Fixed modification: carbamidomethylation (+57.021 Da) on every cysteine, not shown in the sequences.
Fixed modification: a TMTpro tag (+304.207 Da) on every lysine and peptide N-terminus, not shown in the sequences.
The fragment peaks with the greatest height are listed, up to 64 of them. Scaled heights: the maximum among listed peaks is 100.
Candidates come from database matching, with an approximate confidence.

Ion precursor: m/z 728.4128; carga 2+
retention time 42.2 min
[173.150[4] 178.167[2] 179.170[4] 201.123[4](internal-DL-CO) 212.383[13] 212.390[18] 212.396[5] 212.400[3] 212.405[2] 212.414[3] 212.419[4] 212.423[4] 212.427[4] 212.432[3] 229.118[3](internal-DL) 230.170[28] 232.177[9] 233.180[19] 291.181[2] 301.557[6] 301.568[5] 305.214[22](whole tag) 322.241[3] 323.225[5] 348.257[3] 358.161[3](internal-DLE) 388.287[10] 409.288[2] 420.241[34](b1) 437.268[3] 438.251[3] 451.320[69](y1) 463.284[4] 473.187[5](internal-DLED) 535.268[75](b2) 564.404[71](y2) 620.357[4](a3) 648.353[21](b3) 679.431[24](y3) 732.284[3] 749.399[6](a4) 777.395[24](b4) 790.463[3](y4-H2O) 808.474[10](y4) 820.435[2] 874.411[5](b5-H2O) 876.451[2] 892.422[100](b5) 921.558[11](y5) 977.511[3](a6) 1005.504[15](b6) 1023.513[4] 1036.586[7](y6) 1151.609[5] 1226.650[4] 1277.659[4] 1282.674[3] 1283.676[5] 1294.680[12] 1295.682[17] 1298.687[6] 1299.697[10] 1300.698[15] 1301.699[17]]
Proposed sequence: DDLEDIK
ID confidence: 0.99
Modifications: only the fixed ones | Formula: C51[13C]14H108N10[15N]4O22 | Calculated monoisotopic mass: 1454.8114 Da | Error: -0.2 ppm | Share of listed intensity explained: 65% | Protein: Nuclear pore complex protein Nup54 (Nup54, P70582) | Order not shown by the fragments: none

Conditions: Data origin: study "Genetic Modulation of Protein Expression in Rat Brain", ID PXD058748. The biological source of the sample is Rattus norvegicus. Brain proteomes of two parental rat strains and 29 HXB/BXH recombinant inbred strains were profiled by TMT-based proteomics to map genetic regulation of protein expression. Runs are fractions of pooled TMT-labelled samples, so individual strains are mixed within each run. Proteolysis was carried out with trypsin. Peptides were fragmented with HCD and the spectra were recorded on Orbitrap Fusion.